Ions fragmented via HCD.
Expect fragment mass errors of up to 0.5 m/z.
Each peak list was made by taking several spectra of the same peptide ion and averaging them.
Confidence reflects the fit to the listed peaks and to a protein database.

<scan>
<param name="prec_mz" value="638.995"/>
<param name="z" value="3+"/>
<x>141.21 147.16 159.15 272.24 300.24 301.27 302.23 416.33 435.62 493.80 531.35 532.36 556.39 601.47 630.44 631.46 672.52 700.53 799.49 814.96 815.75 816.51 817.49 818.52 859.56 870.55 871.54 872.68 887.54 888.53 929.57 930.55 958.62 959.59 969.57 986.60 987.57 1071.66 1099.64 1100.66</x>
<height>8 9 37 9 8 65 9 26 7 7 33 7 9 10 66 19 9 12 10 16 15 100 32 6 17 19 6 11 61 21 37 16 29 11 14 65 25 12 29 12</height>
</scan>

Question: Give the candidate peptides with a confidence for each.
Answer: NGDLRPYAVLWVDDGPK
ID confidence: 99%

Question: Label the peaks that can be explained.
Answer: {"y1": 147.16, "Imm-W": 159.15, "y3": 301.27, "y4": 416.33, "b9++": 493.80, "y5": 531.35, "y5 M+1": 532.36, "b5": 556.39, "y16+++": 601.47, "y6": 630.44, "y6 M+1": 631.46, "y14++": 814.96, "y7 or b7": 816.51, "b8-NH3": 870.55, "b8-NH3 M+1": 871.54, "y15++": 872.68, "b8": 887.54, "b8 M+1": 888.53, "y8": 929.57, "y8 M+1": 930.55, "b9-NH3": 969.57, "b9": 986.60, "b9 M+1": 987.57, "y10 or b10": 1099.64}

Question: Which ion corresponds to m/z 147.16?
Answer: m/z 147.16 is assigned as y1, that is, the last residue (K), charge 1+.